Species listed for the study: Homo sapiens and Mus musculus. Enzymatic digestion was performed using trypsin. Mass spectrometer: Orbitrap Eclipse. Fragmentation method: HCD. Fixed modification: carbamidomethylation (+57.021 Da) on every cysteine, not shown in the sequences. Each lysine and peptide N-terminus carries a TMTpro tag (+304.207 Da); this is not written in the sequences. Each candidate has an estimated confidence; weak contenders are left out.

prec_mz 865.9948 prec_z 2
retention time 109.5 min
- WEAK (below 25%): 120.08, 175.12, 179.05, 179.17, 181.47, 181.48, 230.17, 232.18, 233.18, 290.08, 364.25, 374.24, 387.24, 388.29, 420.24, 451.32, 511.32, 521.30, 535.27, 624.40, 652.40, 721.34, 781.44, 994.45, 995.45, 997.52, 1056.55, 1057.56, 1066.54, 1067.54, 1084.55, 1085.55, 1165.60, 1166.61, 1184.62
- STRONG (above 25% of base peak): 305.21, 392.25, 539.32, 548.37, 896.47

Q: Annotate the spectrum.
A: {"451.32": "y1 +K", "548.37": "y2 +P", "392.25": "b1 +S", "539.32": "b2 +F", "652.40": "b3 +L", "781.44": "b4 +E", "896.47": "b5 +D", "997.52": "b6 +T", "1084.55": "b7 +S", "521.30": "b2-H2O", "1066.54": "b7-H2O", "1165.60": "b8-H2O", "364.25": "a1", "511.32": "a2", "624.40": "a3", "1056.55": "a7", "120.08": "immonium F", "305.21": "whole tag", "1057.56": "a7 13C", "1067.54": "b7-H2O 13C", "1085.55": "b7 13C"}

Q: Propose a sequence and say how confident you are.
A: SFLEDTSVPK
Estimated confidence: firm

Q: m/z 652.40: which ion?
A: What appears at m/z 652.40 is b3, namely the first 3 residues (SFL), charge 1+.

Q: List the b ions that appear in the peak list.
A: b1, b2, b3, b4, b5, b6 and b7.